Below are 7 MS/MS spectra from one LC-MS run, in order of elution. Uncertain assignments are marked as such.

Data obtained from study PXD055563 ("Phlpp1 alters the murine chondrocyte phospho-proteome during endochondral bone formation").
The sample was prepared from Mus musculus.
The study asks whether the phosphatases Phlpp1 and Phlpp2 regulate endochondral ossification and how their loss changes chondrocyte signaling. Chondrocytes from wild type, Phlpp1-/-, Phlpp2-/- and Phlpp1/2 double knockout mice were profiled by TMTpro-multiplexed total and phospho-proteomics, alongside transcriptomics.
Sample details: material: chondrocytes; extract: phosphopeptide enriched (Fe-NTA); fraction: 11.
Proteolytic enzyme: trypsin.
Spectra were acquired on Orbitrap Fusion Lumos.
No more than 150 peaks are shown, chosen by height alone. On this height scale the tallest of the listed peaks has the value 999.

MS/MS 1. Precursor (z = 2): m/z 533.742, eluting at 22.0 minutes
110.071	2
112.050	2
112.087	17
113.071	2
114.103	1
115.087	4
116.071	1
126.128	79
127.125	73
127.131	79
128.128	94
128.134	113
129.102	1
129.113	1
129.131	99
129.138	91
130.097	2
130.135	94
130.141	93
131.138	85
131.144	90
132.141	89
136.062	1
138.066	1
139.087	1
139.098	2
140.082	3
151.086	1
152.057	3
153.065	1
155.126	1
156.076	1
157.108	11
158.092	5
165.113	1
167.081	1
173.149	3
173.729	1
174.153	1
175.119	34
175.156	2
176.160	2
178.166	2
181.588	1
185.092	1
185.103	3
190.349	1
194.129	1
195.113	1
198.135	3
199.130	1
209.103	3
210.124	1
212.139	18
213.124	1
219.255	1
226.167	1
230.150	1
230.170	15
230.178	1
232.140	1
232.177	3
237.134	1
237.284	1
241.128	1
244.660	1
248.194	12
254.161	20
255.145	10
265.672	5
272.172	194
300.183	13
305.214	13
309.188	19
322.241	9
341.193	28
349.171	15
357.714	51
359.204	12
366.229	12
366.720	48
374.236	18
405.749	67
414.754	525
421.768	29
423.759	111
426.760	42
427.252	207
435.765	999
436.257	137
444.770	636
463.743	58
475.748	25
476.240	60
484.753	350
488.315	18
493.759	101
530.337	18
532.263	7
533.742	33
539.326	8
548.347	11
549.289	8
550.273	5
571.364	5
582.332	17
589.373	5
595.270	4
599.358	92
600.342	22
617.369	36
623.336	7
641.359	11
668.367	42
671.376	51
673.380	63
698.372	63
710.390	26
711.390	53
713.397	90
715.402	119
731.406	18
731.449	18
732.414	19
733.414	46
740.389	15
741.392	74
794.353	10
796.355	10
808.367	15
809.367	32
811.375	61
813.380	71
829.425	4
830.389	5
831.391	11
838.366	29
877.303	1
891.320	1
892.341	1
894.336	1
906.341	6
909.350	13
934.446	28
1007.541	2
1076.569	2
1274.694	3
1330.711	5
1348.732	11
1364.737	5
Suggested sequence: unknown

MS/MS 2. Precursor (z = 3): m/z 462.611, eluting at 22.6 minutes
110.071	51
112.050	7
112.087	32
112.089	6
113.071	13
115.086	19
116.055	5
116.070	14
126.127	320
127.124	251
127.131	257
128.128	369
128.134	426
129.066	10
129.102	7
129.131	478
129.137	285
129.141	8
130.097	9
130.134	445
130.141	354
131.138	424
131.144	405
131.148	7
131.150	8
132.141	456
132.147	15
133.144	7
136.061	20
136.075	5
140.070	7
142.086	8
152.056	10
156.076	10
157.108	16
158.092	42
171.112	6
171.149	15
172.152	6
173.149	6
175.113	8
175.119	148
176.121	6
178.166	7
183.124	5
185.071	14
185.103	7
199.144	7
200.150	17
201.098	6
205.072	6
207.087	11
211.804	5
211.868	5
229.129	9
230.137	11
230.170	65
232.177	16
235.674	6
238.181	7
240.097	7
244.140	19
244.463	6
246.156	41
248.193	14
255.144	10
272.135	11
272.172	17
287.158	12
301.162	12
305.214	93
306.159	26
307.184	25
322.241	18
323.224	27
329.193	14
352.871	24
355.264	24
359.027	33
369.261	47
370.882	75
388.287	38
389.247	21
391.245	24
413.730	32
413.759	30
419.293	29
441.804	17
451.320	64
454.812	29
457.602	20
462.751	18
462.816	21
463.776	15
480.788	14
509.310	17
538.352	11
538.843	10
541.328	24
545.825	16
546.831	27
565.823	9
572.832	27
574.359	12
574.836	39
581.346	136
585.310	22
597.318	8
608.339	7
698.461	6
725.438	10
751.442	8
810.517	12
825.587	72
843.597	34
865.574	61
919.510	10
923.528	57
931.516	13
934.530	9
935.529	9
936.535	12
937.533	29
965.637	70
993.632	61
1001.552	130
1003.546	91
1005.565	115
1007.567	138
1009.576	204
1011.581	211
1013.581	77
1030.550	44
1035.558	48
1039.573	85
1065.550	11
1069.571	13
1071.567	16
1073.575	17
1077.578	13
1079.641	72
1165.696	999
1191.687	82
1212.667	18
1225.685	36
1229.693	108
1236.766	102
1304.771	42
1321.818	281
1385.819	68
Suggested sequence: [+304.2071]-K[+304.2071]QAGSMR, 65%
Fragment matches: y1 175.119, y2 306.159, b1^2+ 369.261, b2 865.574, b4 993.632, y1-H2O 157.108, y1-NH3 158.092, a4 965.637, precursor 1385.819, R-NH3 immonium 112.087, cleaved tag 305.214, reporter ion 126.127, reporter ion 127.124, reporter ion 127.131, reporter ion 128.128, reporter ion 128.134, reporter ion 129.131, reporter ion 129.137, reporter ion 129.141, reporter ion 130.134, reporter ion 130.141, reporter ion 131.138, reporter ion 131.144, reporter ion 131.148, reporter ion 131.150, reporter ion 132.141, reporter ion 132.147, reporter ion 133.144, y1 iso1 176.121

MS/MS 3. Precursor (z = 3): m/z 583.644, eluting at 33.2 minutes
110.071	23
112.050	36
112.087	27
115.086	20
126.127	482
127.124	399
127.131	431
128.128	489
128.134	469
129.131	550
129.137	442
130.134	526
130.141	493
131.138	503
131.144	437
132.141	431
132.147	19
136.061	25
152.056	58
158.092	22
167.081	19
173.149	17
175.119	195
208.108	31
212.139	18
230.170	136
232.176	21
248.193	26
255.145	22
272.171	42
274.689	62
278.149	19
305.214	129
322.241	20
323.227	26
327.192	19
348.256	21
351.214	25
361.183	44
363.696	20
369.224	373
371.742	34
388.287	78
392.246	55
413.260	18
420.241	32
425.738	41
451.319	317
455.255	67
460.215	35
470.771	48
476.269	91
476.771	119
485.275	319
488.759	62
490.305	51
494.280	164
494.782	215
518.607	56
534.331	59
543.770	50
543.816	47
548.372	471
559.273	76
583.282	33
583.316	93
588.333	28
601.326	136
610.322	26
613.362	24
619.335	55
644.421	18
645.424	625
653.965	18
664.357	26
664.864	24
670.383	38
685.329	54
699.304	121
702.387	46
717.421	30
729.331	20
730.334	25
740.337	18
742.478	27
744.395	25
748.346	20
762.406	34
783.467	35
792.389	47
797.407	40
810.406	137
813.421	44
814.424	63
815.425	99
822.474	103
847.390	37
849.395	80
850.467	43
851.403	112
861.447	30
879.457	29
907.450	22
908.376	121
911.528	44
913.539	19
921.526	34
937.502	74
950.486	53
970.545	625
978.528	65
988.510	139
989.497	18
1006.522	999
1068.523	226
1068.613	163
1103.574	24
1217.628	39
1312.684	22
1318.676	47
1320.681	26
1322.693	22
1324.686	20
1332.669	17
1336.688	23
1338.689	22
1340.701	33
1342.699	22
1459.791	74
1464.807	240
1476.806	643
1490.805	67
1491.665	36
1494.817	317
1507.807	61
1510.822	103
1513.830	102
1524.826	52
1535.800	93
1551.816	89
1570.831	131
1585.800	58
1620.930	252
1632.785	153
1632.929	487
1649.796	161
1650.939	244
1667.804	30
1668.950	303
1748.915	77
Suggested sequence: [+304.2071]-GRSSSASS[+79.9663]PPK[+304.2071], 65%
Fragment matches: y1 451.319, y2 548.372, y2^2+ 274.689, y3 645.424, b6 850.467, b6^2+ 425.738, b7 937.502, b5-NH3 762.406, b8-H3PO4 1006.522, b9-H3PO4 1103.574, a6 822.474, precursor 1748.915, R-NH3 immonium 112.087, cleaved tag 305.214, reporter ion 126.127, reporter ion 127.124, reporter ion 127.131, reporter ion 128.128, reporter ion 128.134, reporter ion 129.131, reporter ion 129.137, reporter ion 130.134, reporter ion 130.141, reporter ion 131.138, reporter ion 131.144, reporter ion 132.141, reporter ion 132.147

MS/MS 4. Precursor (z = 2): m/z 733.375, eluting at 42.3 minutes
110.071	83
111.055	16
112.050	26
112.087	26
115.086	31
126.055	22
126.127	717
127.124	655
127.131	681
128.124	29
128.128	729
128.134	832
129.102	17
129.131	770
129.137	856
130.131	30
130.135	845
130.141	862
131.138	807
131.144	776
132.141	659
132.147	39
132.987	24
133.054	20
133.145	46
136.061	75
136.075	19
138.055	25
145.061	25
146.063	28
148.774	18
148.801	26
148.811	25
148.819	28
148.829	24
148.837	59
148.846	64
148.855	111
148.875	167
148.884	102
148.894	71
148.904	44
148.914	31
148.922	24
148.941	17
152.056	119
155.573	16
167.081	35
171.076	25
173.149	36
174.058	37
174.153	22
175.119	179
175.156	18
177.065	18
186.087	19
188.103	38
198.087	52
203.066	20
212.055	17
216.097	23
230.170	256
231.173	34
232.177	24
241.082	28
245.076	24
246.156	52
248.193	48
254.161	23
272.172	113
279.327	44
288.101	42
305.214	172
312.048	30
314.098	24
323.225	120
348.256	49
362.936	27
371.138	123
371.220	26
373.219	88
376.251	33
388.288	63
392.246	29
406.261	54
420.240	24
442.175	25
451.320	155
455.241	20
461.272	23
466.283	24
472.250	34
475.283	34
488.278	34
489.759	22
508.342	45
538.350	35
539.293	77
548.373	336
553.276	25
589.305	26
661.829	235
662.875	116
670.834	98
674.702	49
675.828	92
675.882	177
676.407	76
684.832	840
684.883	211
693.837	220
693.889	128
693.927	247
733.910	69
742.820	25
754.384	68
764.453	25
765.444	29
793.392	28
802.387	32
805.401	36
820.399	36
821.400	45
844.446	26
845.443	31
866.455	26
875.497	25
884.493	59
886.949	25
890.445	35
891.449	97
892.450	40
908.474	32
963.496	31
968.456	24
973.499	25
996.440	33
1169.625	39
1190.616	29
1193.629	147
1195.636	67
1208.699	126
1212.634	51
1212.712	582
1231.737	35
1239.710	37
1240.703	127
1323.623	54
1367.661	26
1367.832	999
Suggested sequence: [+304.2071]-TS[+79.9663]ESEPK[+304.2071], 30%; alternatively [+304.2071]-TSES[+79.9663]EPK[+304.2071], 15%
The site of the modification is ambiguous.
Fragment matches (first sequence): y1 451.320, y2 548.373, y4 764.453, b1 406.261, y5-H2O 875.497, b2-H3PO4 475.283, b5-H3PO4 820.399, cleaved tag 305.214, reporter ion 126.127, reporter ion 127.124, reporter ion 127.131, reporter ion 128.124, reporter ion 128.128, reporter ion 128.134, reporter ion 129.131, reporter ion 129.137, reporter ion 130.131, reporter ion 130.135, reporter ion 130.141, reporter ion 131.138, reporter ion 131.144, reporter ion 132.141, reporter ion 132.147, reporter ion 133.145

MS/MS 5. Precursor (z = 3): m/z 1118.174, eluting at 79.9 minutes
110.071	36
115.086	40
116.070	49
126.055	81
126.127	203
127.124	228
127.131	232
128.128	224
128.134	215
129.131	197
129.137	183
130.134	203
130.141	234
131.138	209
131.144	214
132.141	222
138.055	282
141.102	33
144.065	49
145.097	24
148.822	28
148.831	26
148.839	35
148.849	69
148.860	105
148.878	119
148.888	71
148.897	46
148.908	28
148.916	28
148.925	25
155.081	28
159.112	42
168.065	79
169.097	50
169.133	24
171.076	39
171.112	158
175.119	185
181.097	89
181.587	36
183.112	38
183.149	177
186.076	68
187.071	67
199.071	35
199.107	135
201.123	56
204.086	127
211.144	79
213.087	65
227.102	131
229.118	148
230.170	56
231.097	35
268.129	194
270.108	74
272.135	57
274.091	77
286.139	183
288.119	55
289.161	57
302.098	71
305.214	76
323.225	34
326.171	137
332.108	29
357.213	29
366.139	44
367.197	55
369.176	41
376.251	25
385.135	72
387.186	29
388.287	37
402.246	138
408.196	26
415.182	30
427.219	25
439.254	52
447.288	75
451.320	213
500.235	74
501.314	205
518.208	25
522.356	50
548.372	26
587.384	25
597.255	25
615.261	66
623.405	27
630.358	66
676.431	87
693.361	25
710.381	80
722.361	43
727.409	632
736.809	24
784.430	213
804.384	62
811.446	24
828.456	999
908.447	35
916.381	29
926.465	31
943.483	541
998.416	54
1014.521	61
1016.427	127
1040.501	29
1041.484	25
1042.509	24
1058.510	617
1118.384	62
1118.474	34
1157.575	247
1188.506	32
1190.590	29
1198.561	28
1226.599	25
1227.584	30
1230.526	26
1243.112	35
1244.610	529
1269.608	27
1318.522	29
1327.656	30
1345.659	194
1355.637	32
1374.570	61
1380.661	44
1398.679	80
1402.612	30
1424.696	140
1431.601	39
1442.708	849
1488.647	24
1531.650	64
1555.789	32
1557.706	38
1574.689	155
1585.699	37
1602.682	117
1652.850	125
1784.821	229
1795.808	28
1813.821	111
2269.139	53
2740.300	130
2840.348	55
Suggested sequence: no confident match

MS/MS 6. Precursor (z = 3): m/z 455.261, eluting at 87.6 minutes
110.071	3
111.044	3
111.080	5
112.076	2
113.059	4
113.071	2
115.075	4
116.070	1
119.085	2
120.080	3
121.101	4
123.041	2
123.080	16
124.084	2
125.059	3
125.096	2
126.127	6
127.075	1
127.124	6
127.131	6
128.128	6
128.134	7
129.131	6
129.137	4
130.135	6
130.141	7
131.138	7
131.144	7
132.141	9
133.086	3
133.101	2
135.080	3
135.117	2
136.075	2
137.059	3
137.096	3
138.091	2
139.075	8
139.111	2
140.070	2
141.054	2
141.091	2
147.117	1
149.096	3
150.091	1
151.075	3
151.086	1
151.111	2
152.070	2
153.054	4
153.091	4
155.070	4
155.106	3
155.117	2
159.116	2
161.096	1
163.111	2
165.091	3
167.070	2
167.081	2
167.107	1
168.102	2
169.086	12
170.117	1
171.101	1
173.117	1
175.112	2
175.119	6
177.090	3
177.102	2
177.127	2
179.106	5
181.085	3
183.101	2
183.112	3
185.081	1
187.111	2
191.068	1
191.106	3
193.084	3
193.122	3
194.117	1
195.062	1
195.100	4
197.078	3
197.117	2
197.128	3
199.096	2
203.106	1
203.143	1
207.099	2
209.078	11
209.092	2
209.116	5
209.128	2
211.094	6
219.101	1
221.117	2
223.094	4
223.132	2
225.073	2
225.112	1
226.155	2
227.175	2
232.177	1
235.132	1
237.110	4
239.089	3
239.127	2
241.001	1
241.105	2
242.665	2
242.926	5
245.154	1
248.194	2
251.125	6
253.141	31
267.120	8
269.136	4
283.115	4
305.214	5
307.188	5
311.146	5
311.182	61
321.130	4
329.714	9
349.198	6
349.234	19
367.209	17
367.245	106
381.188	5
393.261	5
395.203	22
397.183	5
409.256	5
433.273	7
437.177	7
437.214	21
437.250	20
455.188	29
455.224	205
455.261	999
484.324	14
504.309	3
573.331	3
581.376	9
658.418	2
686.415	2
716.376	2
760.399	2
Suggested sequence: no confident match

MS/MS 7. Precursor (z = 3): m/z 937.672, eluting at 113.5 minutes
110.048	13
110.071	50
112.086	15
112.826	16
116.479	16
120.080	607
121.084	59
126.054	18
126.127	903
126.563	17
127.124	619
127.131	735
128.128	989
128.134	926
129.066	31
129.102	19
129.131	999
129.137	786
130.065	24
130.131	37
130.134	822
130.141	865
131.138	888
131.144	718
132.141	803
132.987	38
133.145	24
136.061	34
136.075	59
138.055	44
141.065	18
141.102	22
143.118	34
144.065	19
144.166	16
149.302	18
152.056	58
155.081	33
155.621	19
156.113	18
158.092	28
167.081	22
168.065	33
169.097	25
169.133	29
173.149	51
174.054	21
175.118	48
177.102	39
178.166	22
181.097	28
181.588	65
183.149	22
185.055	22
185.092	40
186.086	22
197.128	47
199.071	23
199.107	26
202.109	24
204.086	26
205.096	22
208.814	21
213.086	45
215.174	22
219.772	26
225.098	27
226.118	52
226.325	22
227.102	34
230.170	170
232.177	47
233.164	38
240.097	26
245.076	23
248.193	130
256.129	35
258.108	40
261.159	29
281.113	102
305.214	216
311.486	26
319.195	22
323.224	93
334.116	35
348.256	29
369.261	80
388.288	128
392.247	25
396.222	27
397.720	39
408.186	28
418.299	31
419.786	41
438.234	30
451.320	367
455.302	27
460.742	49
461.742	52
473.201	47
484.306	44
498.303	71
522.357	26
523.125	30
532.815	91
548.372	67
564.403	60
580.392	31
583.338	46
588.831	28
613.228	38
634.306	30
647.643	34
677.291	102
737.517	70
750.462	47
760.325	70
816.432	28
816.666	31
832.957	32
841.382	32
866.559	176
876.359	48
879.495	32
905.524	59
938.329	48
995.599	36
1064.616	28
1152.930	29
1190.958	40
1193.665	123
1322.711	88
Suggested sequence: none found